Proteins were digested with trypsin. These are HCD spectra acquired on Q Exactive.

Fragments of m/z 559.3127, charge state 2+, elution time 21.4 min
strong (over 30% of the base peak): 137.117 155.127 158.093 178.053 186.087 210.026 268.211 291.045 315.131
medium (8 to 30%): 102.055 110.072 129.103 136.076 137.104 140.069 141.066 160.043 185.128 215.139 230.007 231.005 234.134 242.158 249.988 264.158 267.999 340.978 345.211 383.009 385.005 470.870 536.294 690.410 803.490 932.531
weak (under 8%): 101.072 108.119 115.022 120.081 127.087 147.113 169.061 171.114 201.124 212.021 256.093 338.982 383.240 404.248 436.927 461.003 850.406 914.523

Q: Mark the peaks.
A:
m/z 155.127: y1+ +K[Label:13C(6)15N(2)]
m/z 268.211: y2+ +I
m/z 383.240: y3+ +D
m/z 690.410: y6+ +GNK[Label:13C(6)15N(2)]
m/z 803.490: y7+ +I
m/z 932.531: y8+ +E
m/z 186.087: b2+ +NA
m/z 315.131: b3+ +E
m/z 850.406: b8+
m/z 137.117: y1-H2O+
m/z 914.523: y8-H2O+
m/z 169.061: b2-NH3+
m/z 158.093: a2+
m/z 102.055: immonium E

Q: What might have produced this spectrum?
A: NAEIGNK[Label:13C(6)15N(2)]DIK[Label:13C(6)15N(2)]
Match probability: 99%

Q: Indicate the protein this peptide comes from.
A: Dolichyl-diphosphooligosaccharide--protein glycosyltransferase subunit STT3B (STT3B, Q8TCJ2, Homo sapiens), residues 743 to 752.

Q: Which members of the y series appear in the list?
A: y1, y2, y3, y6, y7 and y8.

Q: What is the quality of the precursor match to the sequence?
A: m/z calculated: 559.3128. Resulting error: -0.1 ppm.